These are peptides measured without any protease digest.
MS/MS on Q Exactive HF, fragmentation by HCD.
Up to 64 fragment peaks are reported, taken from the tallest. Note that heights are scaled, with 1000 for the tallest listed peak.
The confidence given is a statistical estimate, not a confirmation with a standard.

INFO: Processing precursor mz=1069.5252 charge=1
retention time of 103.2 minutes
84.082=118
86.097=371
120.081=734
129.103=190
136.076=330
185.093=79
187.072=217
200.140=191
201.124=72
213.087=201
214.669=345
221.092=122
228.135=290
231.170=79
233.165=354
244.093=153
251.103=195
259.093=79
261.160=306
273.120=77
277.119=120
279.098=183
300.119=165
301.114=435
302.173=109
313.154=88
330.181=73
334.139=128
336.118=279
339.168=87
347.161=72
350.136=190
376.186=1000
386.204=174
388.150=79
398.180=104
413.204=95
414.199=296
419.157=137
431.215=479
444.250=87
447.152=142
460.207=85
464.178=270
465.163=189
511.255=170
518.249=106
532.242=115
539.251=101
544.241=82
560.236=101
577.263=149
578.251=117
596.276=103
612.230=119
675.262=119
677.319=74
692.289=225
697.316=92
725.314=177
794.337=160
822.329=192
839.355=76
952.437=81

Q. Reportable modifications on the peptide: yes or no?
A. No.

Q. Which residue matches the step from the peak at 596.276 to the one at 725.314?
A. Taking the difference yields 129.038, in agreement with glutamate (E), residue mass 129.043.

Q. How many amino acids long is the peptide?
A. A total of 9 residues.

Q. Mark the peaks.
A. [(376.19, "b3"), (120.08, "immonium F"), (301.11, "internal GEN"), (86.10, "immonium L/I"), (233.17, "a2"), (136.08, "immonium Y"), (261.16, "b2"), (414.20, "internal GENL"), (336.12, "internal DYG"), (464.18, "internal YGEN"), (822.33, "b7-NH3"), (350.14, "internal YGE"), (465.16, "internal DYGE"), (725.31, "b6"), (511.26, "a4"), (596.28, "b5"), (539.25, "b4"), (697.32, "a6"), (952.44, "b8"), (231.17, "y2"), (839.36, "b7"), (677.32, "y6-NH3")]

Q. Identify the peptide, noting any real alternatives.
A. FLDYGENLV - confident, 99%

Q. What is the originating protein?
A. Separin (ESPL1, Q14674), residues 970 to 978.